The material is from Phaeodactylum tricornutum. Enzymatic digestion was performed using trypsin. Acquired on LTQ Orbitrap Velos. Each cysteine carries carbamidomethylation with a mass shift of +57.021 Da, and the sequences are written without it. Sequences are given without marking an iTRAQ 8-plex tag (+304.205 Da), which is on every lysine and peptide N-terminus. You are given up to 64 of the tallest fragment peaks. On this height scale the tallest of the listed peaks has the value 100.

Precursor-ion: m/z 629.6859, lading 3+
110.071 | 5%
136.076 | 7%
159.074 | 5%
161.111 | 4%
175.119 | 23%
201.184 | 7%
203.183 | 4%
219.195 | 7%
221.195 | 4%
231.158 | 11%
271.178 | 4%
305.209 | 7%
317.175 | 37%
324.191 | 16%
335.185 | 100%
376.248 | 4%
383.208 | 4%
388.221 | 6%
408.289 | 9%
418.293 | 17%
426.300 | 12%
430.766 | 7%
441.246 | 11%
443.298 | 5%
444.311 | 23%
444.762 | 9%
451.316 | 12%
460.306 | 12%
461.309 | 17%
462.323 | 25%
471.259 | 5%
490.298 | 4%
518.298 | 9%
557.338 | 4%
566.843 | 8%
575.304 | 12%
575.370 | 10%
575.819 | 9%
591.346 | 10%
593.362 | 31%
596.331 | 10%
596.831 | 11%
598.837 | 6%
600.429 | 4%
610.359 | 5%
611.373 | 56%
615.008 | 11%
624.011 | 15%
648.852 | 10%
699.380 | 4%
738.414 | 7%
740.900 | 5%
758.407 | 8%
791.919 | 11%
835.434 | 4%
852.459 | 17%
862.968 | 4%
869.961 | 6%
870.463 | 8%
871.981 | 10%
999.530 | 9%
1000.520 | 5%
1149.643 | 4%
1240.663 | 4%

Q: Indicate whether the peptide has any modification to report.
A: No, there is none to report.

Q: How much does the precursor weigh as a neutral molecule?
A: 1886.036 Da. Working: subtract the proton mass 1.00728 from the m/z, then multiply by 3.

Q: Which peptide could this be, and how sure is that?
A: ARDQIFNFTTTLR
Estimated confidence: 0.99

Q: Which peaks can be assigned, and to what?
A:
175.119  y1
852.459  y7
324.191  b3++
624.011  precursor-NH3+++
791.919  b11-NH3++
591.346  y5
648.852  b8++
999.530  y8
444.762  b5++
518.298  b6++
758.407  b4-NH3
738.414  y6
388.221  b4++
740.900  b10-H2O++
699.380  b9++
490.298  y4
1240.663  y10
1149.643  b7
271.178  y2-NH3
376.248  b1
835.434  y7-NH3

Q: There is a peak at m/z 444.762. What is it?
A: The ion b5++ gives the peak at m/z 444.762; it corresponds to the first 5 residues (ARDQI), charge 2+.

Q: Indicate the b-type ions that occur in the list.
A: b1, b3, b4, b5, b6, b7, b8 and b9.

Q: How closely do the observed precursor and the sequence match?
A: Calculated m/z: 629.6845; error: +2.2 ppm.

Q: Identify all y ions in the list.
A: y1, y4, y5, y6, y7, y8 and y10.